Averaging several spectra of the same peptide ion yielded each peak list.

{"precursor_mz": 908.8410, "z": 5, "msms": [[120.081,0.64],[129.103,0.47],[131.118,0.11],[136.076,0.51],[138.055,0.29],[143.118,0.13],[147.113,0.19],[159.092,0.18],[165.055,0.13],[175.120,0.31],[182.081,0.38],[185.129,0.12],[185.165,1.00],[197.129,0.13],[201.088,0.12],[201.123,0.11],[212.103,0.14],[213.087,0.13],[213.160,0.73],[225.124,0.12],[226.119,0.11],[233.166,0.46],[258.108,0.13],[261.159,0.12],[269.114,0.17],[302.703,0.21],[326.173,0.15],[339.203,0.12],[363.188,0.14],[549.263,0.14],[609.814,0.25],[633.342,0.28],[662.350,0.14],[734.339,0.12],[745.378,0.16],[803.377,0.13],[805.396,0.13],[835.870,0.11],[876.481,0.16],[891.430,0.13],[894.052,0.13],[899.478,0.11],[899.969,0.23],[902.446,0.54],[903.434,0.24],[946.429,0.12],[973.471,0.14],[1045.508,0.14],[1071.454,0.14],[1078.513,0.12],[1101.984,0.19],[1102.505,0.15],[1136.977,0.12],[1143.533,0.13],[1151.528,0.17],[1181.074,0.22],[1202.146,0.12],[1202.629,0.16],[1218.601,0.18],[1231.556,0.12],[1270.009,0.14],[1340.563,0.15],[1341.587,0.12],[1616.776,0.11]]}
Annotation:
  175.120 y1
  633.342 y5
  805.396 y7
  902.446 y8
  973.471 y9
  1071.454 y20 2+
  1136.977 y21 2+
  213.160 b2
  185.165 a2
  226.119 int(APG)
  326.173 int(PDI)
  136.076 Imm-Y
  903.434 y8 isotope
Top hit: LVIQELQQTEKPDIIIAATYMGHYDN(deam)GEHGSNAPGDVEMVR - weak

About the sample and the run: The biological source of the sample is Escherichia coli. Fragmentation = HCD.